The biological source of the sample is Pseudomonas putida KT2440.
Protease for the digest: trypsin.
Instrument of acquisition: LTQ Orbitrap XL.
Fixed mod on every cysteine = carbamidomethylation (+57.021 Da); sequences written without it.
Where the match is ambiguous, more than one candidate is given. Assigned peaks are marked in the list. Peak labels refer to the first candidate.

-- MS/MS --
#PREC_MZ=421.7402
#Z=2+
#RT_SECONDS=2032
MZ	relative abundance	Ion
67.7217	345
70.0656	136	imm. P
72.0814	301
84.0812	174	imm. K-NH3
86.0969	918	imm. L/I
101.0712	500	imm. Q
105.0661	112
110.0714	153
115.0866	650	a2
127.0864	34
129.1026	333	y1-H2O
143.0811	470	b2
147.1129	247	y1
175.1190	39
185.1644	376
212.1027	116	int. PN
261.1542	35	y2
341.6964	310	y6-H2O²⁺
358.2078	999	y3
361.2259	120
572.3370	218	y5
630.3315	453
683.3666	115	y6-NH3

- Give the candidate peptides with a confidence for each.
  AAQTLPNK
Est. probability: 99%

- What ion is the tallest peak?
  m/z: 358.2078 | Ion: y3 | Description: the last 3 residues (PNK), charge 1+

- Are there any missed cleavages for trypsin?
  Count: 0.

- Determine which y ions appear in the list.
  y1, y2, y3 and y5.

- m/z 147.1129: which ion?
  m/z 147.1129 represents y1, namely the last residue (K), charge 1+.